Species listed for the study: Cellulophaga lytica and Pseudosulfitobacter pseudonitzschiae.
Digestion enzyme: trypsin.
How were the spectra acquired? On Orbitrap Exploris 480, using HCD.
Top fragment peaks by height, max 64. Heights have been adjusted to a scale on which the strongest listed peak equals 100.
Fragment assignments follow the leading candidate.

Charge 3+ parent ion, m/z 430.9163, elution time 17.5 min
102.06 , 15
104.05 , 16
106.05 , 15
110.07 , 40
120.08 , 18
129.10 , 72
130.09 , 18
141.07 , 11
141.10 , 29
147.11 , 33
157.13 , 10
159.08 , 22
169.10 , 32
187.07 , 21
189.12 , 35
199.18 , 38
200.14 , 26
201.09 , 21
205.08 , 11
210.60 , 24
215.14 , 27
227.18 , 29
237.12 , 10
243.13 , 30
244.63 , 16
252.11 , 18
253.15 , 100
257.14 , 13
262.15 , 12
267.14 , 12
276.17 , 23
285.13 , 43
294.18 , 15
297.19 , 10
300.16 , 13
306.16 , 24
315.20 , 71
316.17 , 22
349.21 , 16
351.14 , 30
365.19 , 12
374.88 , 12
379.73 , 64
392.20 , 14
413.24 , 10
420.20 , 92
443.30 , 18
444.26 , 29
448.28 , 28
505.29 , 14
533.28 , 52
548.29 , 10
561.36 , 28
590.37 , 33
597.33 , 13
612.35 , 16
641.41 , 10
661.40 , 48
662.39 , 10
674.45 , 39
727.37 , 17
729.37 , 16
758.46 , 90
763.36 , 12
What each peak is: 147.11 (y1 +K) | 315.20 (y3 +PA) | 443.30 (y4 +K) | 590.37 (y5 +F) | 661.40 (y6 +A) | 758.46 (y7 +P) | 379.73 (y7^2) | 374.88 (y10^3 +HNI) | 169.10 (b2 +PA) | 306.16 (b3 +H) | 420.20 (b4 +N) | 210.60 (b4^2) | 533.28 (b5 +I) | 267.14 (b5^2) | 129.10 (y1-18) | 130.09 (y1-17) | 200.14 (y2-18) | 297.19 (y3-18) | 141.10 (a2) | 392.20 (a4) | 505.29 (a5) | 252.11 (internal-HN) | 276.17 (internal-FK) | 316.17 (internal-PAF) | 365.19 (internal-HNI) | 444.26 (internal-PAFK) | 110.07 (immonium H) | 120.08 (immonium F)
Plausible peptides:
  PAHNIPAFKPAK (99%)
Calculated monoisotopic mass: 1289.7244 Da
Intensity explained: 55%
Bond coverage: 9 of 11
Cleavage: one end was not made by the enzyme
Order not shown by the fragments: P1-A2, P10-A11